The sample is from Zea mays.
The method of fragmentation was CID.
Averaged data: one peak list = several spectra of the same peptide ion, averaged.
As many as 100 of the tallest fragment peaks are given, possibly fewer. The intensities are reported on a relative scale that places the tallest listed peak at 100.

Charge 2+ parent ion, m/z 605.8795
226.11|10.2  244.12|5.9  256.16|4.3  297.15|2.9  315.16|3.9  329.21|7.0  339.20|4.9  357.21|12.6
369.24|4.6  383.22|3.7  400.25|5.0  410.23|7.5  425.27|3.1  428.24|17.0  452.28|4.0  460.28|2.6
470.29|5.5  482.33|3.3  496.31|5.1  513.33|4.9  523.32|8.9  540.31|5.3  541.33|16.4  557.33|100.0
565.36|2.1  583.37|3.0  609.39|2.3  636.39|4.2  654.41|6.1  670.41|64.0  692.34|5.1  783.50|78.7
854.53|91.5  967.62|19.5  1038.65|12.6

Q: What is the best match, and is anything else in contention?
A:
1. ATALALLPSVVR (secure, 99%)

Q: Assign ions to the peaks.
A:
460.28  y4
557.33  y5
670.41  y6
783.50  y7
854.53  y8
967.62  y9
1038.65  y10
244.12  b3
357.21  b4
428.24  b5
541.33  b6
654.41  b7
540.31  y5-NH3
226.11  b3-H2O
339.20  b4-H2O
410.23  b5-H2O
523.32  b6-H2O
636.39  b7-H2O
329.21  a4
400.25  a5
513.33  a6
256.16  ALA internal
369.24  ALAL internal
383.22  PSVV internal

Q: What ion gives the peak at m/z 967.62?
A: m/z 967.62 is identified as y9, representing the last 9 residues (LALLPSVVR), charge 1+.

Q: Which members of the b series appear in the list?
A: b3, b4, b5, b6 and b7.

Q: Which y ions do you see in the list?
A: y4, y5, y6, y7, y8, y9 and y10.